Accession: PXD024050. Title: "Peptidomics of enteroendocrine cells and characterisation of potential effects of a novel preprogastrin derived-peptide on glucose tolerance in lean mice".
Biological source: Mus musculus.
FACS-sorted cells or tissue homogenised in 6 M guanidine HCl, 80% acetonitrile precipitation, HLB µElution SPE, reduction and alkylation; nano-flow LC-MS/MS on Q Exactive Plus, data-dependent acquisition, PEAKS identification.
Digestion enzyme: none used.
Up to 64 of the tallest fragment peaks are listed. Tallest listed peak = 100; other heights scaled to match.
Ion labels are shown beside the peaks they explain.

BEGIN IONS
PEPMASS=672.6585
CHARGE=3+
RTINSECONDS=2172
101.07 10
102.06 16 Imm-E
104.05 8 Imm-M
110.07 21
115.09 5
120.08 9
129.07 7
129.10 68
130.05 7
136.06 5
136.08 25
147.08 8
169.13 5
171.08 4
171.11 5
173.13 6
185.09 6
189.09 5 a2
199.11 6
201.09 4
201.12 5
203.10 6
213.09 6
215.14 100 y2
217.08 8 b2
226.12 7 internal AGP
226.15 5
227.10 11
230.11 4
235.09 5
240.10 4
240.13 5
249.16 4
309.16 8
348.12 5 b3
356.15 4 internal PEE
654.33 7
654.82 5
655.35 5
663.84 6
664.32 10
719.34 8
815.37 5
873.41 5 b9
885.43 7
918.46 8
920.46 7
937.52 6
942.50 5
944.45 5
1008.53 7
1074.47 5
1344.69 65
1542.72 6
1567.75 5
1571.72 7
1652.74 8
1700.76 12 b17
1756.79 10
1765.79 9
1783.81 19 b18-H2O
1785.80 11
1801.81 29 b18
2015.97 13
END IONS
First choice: TDMAGPKATKSPEEGAETPV [0.90]
Modifications: none; Elemental formula: C84H138N22O33S; Theoretical neutral mass: 2014.9517 Da; Cleavages seen: 5 of 19; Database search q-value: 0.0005; Neutral mass: 2014.954 Da; Order taken from the database: T1-D2, A4-T9, K10-E17, P19-V20